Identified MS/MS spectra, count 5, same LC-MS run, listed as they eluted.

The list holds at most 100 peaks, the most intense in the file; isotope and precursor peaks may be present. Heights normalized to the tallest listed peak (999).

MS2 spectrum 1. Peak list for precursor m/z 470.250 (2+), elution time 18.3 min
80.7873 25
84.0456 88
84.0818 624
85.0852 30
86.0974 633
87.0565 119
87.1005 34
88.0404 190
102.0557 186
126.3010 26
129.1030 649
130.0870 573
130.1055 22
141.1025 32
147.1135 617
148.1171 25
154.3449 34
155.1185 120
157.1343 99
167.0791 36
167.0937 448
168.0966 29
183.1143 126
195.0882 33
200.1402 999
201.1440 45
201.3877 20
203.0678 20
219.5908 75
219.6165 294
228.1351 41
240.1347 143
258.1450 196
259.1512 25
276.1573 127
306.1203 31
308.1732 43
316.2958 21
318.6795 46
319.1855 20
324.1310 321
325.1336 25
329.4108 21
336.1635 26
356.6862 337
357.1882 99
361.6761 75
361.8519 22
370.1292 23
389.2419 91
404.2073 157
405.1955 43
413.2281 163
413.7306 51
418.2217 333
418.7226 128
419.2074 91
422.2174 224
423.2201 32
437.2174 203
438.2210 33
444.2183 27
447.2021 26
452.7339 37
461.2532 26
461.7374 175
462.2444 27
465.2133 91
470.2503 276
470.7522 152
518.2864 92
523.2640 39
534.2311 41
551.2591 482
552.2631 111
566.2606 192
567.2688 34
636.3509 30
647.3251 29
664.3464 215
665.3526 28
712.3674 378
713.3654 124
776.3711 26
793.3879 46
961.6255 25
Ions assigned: 200.1402 a2+, 129.1030 y1-H2O+, 86.0974 imm L/I, 84.0818 imm K-NH3, 147.1135 y1+, 130.0870 y1-NH3+, 551.2591 b4+, 712.3674 y5+, 356.6862 y5++, 324.1310 int. H(cam)E, 470.2503 p++, 422.2174 b3+, 664.3464 b5+, 437.2174 int. IH(cam)E, 258.1450 y2-H2O+, 566.2606 int. H(cam)EIE, 102.0557 imm E, 461.7374 p-NH3++, 413.2281 y6++, 404.2073 b3-H2O+, 470.7522 p++ 13C, 276.1573 y2+, 713.3654 y5+ 13C, 87.0565 a1+, 552.2631 b4+ 13C, 357.1882 y5++ 13C, 518.2864 y4+, 389.2419 y3+, 419.2074 int. IH(cam)E-H2O, 84.0456 imm E-H2O, 413.7306 y6++ 13C, 793.3879 b6+, 201.1440 a2+ 13C, 308.1732 int. IH(cam), 405.1955 b3-NH3+, 534.2311 b4-NH3+, 228.1351 b2+, 523.2640 a4+, 87.1005 imm L/I 13C, 567.2688 int. H(cam)EIE 13C, 438.2210 int. IH(cam)E 13C, 423.2201 b3+ 13C, 306.1203 int. H(cam)E-H2O, 636.3509 a5+, 85.0852 imm K-NH3 13C, 647.3251 b5-NH3+, 665.3526 b5+ 13C, 148.1171 y1+ 13C, 325.1336 int. H(cam)E 13C, 259.1512 y2-H2O+ 13C, 130.1055 y1-H2O+ 13C
First choice: NIH(cam)EIEK (very likely, 90%)
Molecular formula: C40H66N12O14
Intensity explained: 77%
Order not shown by the fragments: none

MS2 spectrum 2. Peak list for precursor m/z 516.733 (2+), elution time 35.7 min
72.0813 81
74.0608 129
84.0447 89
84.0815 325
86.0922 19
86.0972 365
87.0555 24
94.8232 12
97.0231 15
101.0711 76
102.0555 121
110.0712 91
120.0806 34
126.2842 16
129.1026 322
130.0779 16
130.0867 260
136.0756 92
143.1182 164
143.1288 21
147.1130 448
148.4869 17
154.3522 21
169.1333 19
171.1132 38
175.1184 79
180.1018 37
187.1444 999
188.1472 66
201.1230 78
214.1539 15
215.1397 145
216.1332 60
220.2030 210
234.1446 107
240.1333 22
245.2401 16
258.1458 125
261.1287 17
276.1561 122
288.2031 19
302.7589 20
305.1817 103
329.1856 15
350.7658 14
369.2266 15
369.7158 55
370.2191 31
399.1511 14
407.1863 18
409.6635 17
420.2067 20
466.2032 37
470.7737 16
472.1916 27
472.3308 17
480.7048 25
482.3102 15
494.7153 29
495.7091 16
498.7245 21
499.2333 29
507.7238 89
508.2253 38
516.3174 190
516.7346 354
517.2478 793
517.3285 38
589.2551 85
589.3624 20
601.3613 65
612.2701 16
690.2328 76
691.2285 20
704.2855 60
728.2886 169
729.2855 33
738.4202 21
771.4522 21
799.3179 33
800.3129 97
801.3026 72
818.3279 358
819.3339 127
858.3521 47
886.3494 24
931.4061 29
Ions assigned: 187.1444 a2+, 147.1130 y1+, 86.0972 imm L/I, 818.3279 y7+, 516.7346 p++, 84.0815 imm K-NH3, 129.1026 y1-H2O+, 130.0867 y1-NH3+, 728.2886 b6+, 215.1397 b2+, 74.0608 a1+, 819.3339 y7+ 13C, 234.1446 y2+, 305.1817 y3+, 800.3129 y7-H2O+, 507.7238 p-H2O++, 589.2551 y5+, 801.3026 y7-NH3+, 188.1472 a2+ 13C, 216.1332 y2-H2O+, 704.2855 y6+, 508.2253 p-H2O++ 13C, 466.2032 y8++, 120.0806 imm F, 729.2855 b6+ 13C, 799.3179 b7+, 931.4061 y8+, 87.0555 imm N, 886.3494 b8+, 409.6635 y7++, 329.1856 b3+
First choice: TLNDFDASK with a sodium ion in place of a proton (+21.982 Da); the site is not settled (very likely, 90%)

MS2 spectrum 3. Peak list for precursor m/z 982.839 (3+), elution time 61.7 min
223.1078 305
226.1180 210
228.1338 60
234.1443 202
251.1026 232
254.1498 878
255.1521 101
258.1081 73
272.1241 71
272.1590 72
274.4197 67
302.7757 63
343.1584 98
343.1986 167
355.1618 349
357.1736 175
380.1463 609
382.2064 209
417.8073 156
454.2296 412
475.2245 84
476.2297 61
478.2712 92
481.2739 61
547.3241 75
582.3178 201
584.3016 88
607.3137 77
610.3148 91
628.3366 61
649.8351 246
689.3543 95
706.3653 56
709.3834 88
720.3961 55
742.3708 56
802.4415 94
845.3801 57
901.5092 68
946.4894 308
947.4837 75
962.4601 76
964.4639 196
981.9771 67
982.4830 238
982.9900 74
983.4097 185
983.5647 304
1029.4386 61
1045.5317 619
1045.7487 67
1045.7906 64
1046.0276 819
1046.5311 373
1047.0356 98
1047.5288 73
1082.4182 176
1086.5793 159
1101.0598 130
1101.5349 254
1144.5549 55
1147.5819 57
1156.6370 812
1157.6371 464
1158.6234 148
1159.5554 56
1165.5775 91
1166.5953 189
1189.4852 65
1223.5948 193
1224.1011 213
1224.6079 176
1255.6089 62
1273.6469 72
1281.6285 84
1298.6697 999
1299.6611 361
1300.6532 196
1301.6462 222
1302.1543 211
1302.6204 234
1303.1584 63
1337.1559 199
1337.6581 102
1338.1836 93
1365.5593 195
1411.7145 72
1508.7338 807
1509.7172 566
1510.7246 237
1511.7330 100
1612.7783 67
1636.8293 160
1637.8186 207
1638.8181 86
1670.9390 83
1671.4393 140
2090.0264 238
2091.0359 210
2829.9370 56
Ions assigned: 254.1498 b3-H2O+, 1046.0276 y18++ 13C, 1508.7338 y13+, 1045.5317 y18++, 454.2296 int. DLQP, 1046.5311 y18++ 13C2, 355.1618 int. PQE, 946.4894 y8+, 2090.0264 y18+, 1301.6462 y23++, 1224.1011 y21++ 13C, 1302.1543 y23++ 13C, 2091.0359 y18+ 13C, 382.2064 b5-H2O+, 1637.8186 y14+ 13C, 234.1443 y2+, 1337.1559 y24++, 1223.5948 y21++, 1224.6079 y21++ 13C2, 357.1736 int. DLQ, 343.1986 b4+, 1636.8293 y14+, 1101.0598 y19-NH3++, 1337.6581 y24++ 13C, 255.1521 b3-H2O+ 13C, 1047.0356 y18++ 13C3, 343.1584 int. AGVD, 478.2712 y4+, 709.3834 b8-H2O+, 1638.8181 y14+ 13C2, 607.3137 y5+, 272.1590 b3+, 272.1241 int. GVD, 481.2739 b6-H2O+, 228.1338 int. VAG, 1147.5819 y10+, 720.3961 y6+
First choice: ATVAGVDLQPQEVKPTYSNPELEMISK as its M+2 isotope (very likely, 90%)
Molecular formula: C129H210N32O44S
Intensity explained: 45%
Species: Drosophila melanogaster
Order not shown by the fragments: A1-V3, G5-V6, D7-Q9, P10-V13, P15-Y17, S18-N19, P20-E21, M24-I25, S26-K27

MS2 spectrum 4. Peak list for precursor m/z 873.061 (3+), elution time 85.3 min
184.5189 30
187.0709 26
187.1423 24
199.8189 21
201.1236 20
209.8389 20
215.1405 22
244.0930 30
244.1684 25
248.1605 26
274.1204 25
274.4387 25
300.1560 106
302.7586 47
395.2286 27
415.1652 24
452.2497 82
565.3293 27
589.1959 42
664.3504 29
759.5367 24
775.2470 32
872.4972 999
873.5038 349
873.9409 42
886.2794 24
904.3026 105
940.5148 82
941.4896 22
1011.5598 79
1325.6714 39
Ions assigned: 300.1560 int. LAD, 904.3026 b8+, 452.2497 y4+, 940.5148 y8+, 1011.5598 y9+, 589.1959 b5+, 1325.6714 y12+, 775.2470 b7+, 244.0930 int. DQ, 565.3293 y5+, 395.2286 y3+, 187.0709 int. GE, 248.1605 y2+, 886.2794 b8-H2O+
First choice: PNM(ox)DDGEEFQLADQAFDILGFTK (very likely, 90%)
Molecular formula: C115H169N27O41S
Intensity explained: 29%
Order not shown by the fragments: P1-D5, G6-E7, F9-L11, A12-Q14, F16-I18, T22-K23

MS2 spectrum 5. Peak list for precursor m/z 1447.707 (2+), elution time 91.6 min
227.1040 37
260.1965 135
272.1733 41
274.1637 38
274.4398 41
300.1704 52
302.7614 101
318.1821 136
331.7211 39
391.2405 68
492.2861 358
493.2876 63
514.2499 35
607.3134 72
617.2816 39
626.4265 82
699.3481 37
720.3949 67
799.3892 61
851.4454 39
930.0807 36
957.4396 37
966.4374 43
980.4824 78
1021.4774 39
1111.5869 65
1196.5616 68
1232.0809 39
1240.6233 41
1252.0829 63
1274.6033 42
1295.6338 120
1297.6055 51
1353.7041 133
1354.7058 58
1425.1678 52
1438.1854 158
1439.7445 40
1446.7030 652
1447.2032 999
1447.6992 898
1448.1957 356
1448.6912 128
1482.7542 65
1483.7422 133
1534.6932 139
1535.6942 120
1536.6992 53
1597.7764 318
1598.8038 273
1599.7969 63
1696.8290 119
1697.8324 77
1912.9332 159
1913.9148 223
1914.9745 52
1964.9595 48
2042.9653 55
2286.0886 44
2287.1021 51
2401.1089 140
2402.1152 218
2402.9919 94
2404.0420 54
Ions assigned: 1447.2032 p++ 13C, 1447.6992 p++ 13C2, 1446.7030 p++, 492.2861 y4+, 1448.1957 p++ 13C3, 1597.7764 b13+, 2402.1152 b20+ 13C, 1912.9332 b16+, 1438.1854 p-NH3++, 2401.1089 b20+, 260.1965 y2+, 1353.7041 b11+, 1295.6338 y11+, 1696.8290 b14+, 980.4824 y8+, 1697.8324 b14+ 13C, 607.3134 y5+, 1196.5616 y10+, 391.2405 y3+, 720.3949 y6+, 1482.7542 b12+, 1111.5869 b9+, 493.2876 y4+ 13C, 799.3892 b13++, 1354.7058 b11+ 13C, 300.1704 b2+, 2287.1021 b19+ 13C, 2286.0886 b19+, 1240.6233 b10+, 272.1733 a2+, 1232.0809 y21-NH3++, 851.4454 y7+, 1021.4774 b17++
First choice: WLLGQLERDEIEDVTDEMLDTMIK as its M+2 isotope (near certain, 99%)
Molecular formula: C125H202N30O44S2
Intensity explained: 71%
Species: Drosophila melanogaster
Order not shown by the fragments: W1-L2, L3-D9, T15-D16, I23-K24

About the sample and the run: The sample under study is from Drosophila melanogaster. The study examines how the CELF family RNA-binding protein Bruno 1 (Bru1) controls myofibril assembly, growth and maturation and a developmental splicing transition in Drosophila indirect flight muscle. Whole-proteome label-free mass spectrometry compared control (w1118) and bru1 mutant (bru1M2) flight muscle at 72 h after puparium formation and in 1-day adults, with 4 biological replicates per genotype, alongside mRNA-Seq. Conditions of this sample: material: flight muscle. The enzyme used for digestion was trypsin. The mass spectrometer used was Q Exactive HF, with HCD as the fragmentation method.